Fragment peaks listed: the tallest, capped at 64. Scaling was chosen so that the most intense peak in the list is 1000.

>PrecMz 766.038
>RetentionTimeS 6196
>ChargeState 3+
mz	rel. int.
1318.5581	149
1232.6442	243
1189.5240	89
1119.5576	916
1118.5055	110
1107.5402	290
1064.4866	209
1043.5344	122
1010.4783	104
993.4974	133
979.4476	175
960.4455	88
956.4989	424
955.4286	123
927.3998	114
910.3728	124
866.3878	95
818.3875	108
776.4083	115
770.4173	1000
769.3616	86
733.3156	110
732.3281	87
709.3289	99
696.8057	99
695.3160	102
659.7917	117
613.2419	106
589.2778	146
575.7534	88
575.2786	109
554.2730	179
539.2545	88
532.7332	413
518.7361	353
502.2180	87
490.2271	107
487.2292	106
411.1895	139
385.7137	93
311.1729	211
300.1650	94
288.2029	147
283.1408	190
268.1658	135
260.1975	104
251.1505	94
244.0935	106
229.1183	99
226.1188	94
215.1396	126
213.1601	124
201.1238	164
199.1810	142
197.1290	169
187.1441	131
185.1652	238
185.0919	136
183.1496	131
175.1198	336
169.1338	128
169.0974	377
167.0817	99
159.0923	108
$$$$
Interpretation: PANQQVEC[Carbamidomethyl]HIYWPQQELR, probability 99%
Mods: carbamidomethylation on C8
Formula: C101H150N30O30S
Matched intensity: 46%
Cleavages seen: 10 of 17
From protein: NADP-dependent oxidoreductase domain-containing protein (exc-15, Q22352)
Taxon: Caenorhabditis elegans
Observed mass: 2295.092 Da
Order taken from the database: P1-A2, V6-C8, P13-E16
Matched peaks:
mz,ion
159.09,imm(W)
169.10,b2
175.12,y1
201.12,VE-CO internal
226.12,PQ internal
229.12,VE internal
251.15,HI internal
283.14,b3
288.20,y2
385.71,y6^2+
532.73,b9^2+
539.25,b5
589.28,b10^2+
770.42,y6
910.37,b8-NH3
927.40,b8
956.50,y7
1119.56,y8
1232.64,y9

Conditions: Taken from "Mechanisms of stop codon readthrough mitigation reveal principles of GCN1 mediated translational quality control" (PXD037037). Species listed for the study: Caenorhabditis elegans and Homo sapiens. Enzymatic digestion was performed using trypsin. Precursors were fragmented using HCD; instrument: Q Exactive HF.